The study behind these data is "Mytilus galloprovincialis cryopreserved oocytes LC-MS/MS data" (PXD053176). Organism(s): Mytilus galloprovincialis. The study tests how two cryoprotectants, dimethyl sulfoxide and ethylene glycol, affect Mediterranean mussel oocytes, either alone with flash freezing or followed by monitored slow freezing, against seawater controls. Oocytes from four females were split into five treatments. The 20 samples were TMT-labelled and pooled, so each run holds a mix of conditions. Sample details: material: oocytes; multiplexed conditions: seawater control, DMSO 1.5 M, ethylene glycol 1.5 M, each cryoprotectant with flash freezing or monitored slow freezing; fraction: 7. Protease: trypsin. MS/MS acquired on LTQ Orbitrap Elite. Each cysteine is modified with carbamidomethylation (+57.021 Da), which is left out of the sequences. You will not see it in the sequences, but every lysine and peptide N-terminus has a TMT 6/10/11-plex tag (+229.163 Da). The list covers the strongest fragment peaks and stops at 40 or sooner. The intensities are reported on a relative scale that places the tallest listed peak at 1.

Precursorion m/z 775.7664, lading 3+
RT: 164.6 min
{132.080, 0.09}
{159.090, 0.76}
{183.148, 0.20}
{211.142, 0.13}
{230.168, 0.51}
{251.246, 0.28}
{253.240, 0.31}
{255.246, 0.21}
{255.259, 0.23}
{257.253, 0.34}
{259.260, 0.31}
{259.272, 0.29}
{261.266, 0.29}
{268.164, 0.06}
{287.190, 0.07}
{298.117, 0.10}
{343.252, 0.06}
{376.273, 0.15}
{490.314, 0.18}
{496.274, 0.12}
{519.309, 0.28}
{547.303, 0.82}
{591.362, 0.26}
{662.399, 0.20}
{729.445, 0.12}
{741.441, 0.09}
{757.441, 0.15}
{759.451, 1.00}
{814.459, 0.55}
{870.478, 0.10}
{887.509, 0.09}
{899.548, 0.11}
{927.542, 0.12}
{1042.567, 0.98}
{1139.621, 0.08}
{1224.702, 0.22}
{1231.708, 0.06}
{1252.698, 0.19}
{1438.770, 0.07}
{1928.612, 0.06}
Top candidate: GPYPLGLDPIWQPATNK
Confidence: 0.99
Modifications: only the fixed ones
Calculated mass: 2324.2934 Da
Matched intensity: 74%
Protein: V-type proton ATPase subunit a (MGAL_10B027985, A0A8B6DAR5)
Residues: 508-524
Taxon: Mytilus galloprovincialis
Neutral mass: 2324.277 Da
Peak annotations: 159.090 [imm. W], 183.148 [int PL-CO], 211.142 [int PL], 230.168 [whole tag], 268.164 [int PLG], 287.190 [b(1)], 376.273 [y(1)], 490.314 [y(2)], 496.274 [int PLGLD], 519.309 [a(3)], 547.303 [b(3)], 591.362 [y(3)], 662.399 [y(4)], 729.445 [a(5)], 741.441 [y(5)-H2O], 757.441 [b(5)], 759.451 [y(5)], 814.459 [b(6)], 870.478 [y(6)-NH3], 887.509 [y(6)], 899.548 [a(7)], 927.542 [b(7)], 1042.567 [b(8)], 1139.621 [b(9)], 1224.702 [a(10)], 1252.698 [b(10)], 1438.770 [b(11)]